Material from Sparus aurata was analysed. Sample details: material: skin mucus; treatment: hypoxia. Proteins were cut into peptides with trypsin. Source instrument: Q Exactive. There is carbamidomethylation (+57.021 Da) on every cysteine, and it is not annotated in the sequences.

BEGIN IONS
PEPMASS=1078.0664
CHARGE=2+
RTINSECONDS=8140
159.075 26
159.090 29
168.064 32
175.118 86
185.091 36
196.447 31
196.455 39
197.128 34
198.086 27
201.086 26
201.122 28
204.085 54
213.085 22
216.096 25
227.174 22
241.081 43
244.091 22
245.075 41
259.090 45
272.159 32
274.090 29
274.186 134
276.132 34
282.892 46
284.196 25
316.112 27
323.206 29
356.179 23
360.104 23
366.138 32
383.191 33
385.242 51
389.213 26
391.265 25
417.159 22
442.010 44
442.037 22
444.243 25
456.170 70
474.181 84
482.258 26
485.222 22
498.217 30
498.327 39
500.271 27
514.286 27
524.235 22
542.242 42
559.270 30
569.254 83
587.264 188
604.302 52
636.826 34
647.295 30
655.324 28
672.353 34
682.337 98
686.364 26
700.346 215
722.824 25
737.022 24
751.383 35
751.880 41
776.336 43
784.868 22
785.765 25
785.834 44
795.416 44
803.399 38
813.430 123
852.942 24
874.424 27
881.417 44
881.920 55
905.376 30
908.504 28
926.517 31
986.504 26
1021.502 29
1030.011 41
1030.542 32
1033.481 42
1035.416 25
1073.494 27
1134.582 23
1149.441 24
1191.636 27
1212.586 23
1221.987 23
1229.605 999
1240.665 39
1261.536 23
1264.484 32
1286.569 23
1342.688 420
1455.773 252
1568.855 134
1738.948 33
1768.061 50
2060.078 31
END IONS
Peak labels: 175.118 y1 +R; 604.302 y5; 803.399 y7 +QA; 1033.481 y9 +TE; 1229.605 y11 +PV; 1342.688 y12 +L; 1455.773 y13 +I; 1568.855 y14 +L; 1738.948 y16 +GL; 316.112 b3 +DAE; 417.159 b4 +T; 474.181 b5 +G; 587.264 b6 +L; 700.346 b7 +L; 813.430 b8 +I; 926.517 b9 +L; 1212.586 y11-NH3; 456.170 b5-H2O; 569.254 b6-H2O; 682.337 b7-H2O; 795.416 b8-H2O; 908.504 b9-H2O; 159.075 a2; 559.270 a6; 672.353 a7; 197.128 int PV; 201.086 int AE; 201.122 int VT; 227.174 int LL; 272.159 int TGL; 284.196 int GLL; 385.242 int TGLL
Putative IDs: {"DAETGLLILPVTEQAAQTER": "almost certain, 98%"}
Modified residues: none
Calculated mass: 2154.1168 Da
Share of listed intensity explained: 60%
Bond coverage: 11 of 19
Protein match: Plectin (pleca, A0A671YRC3)
Residues: 3076-3095
Measured neutral mass: 2154.118 Da